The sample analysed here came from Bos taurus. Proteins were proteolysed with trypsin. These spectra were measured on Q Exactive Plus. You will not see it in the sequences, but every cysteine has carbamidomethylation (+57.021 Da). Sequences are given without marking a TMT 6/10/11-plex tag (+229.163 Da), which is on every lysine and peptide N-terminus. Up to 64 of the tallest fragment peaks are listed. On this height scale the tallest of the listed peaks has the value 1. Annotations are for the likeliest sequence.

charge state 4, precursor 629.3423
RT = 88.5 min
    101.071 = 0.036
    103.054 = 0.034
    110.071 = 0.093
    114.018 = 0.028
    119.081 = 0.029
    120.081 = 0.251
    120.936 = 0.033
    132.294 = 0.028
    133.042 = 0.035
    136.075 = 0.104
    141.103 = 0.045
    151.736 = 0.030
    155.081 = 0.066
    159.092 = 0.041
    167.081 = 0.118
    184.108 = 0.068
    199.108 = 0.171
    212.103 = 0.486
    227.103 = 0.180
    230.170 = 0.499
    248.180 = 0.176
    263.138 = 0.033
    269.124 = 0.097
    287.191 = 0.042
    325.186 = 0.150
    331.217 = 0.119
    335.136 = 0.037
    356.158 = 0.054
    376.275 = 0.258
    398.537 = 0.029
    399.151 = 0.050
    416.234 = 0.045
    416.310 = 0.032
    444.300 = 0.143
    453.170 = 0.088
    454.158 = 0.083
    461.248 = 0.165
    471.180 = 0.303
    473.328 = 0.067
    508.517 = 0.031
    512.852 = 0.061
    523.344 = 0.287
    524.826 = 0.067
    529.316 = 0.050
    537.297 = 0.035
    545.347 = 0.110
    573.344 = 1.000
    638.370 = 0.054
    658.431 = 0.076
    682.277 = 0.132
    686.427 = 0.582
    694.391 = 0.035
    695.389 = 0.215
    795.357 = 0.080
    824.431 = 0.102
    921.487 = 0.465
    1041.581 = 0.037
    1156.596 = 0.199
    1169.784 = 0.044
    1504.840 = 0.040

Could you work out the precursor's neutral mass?
Using (m/z − 1.00728) × 4, the mass is 2513.340 Da.

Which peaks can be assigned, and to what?
- y_1 +K, 376.275
- y_2 +F, 523.344
- y_3 +D, 638.370
- y_4 +G, 695.389
- y_5 +E, 824.431
- y_6 +P, 921.487
- y_6 2+, 461.248
- b_1 +T, 331.217
- b_2 +L, 444.300
- b_3 +E, 573.344
- b_4 +I, 686.427
- b_8, 1041.581
- b_9 +D, 1156.596
- a_2, 416.310
- a_3, 545.347
- a_4, 658.431
- internal PG, 155.081
- internal PN-CO, 184.108
- internal PE-CO, 199.108
- internal PN, 212.103
- internal PE, 227.103
- internal PGN, 269.124
- internal PNI, 325.186
- internal PGNS, 356.158
- internal PEGD, 399.151
- internal PGNSD, 471.180
- imm F, 120.081
- intact tag, 230.170

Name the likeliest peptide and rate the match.
TLEIPGNSDPNIIPEGDFK
Confidence in the match: 0.99

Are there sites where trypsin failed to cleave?
No site was missed.

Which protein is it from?
Complement C4 (C4, P01030), residues 955 to 973; it is shared, with other genes numbering 1.